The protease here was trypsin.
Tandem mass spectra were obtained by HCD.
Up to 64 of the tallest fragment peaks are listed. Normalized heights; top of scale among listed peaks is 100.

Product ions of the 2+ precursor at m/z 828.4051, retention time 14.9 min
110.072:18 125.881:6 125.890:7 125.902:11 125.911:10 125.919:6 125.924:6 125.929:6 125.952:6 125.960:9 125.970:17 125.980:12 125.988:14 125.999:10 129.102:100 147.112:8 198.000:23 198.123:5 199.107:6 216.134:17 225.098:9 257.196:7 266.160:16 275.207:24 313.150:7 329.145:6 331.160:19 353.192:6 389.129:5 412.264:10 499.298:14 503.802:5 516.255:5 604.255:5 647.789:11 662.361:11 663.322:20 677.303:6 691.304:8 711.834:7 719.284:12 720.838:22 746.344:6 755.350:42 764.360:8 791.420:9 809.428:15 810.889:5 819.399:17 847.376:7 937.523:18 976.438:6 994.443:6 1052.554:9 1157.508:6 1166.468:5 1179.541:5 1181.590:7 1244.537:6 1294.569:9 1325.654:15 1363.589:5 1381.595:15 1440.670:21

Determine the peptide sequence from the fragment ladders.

With a charge of 2+, the precursor at m/z 828.4051 amounts to 1654.796 Da as a neutral molecule.

From a start of water plus a proton (19.018), the y ions read from the C-terminal end:
y1 147.112: +128.094 = K
y2 275.207: +128.095 = K
y3 412.264: +137.057 = H
y4 499.298: +87.034 = S
y5 662.361: +163.063 = Y
y6 809.428: +147.067 = F
y7 937.523: +128.095 = K
y8 1052.554: +115.031 = D
y9 1181.590: +129.036 = E
y11 1325.654: +144.064 = possibly G + S
y12 1440.670: +115.016 = D
From the final y ion to the full peptide (MH+): 215.13 = possibly K + S

b ladder, starting at 1.007 for a proton, read from the N-terminus:
b2 216.134: +215.127 = possibly K + S
b3 331.160: +115.026 = D
b? 604.255: +273.095 = possibly C(+57.02) + L/I, or S + W
b? 719.284: +115.029 = D
b? 847.376: +128.092 = K
b? 994.443: +147.067 = F
b? 1157.508: +163.065 = Y
b? 1244.537: +87.029 = S
b? 1381.595: +137.058 = H
What is left from the last b ion to MH+ less water: 256.20 = maybe K + K

These steps get as far as <215.127>D<144.064>EDKFYSHKK, leaving the gaps open.

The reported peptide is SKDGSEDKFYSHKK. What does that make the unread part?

215.127 = SK (calculated 215.127)
144.064 = GS (calculated 144.053)
Whole peptide: calculated 1654.795 Da, measured 1654.796.

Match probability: 99%
Peak assignments:
- imm. H, 110.072
- y1-H2O, 129.102
- y1, 147.112
- b2-H2O, 198.123
- b2-NH3, 199.107
- b2, 216.134
- SH internal, 225.098
- y2-H2O, 257.196
- HK internal, 266.160
- y2, 275.207
- b3-H2O, 313.150
- b3, 331.160
- SHK internal, 353.192
- DGSE internal, 389.129
- y3, 412.264
- y4, 499.298
- YSHK internal, 516.255
- b6, 604.255
- y5, 662.361
- y11++, 663.322
- b12++, 691.304
- y12-H2O++, 711.834
- b7, 719.284
- y12++, 720.838
- b13-H2O++, 746.344
- b13++, 755.350
- y6-H2O, 791.420
- y6, 809.428
- p-H2O++, 819.399
- b8, 847.376
- y7, 937.523
- b9-H2O, 976.438
- b9, 994.443
- y8, 1052.554
- b10, 1157.508
- y9, 1181.590
- b11, 1244.537
- y11, 1325.654
- b12-H2O, 1363.589
- b12, 1381.595
- y12, 1440.670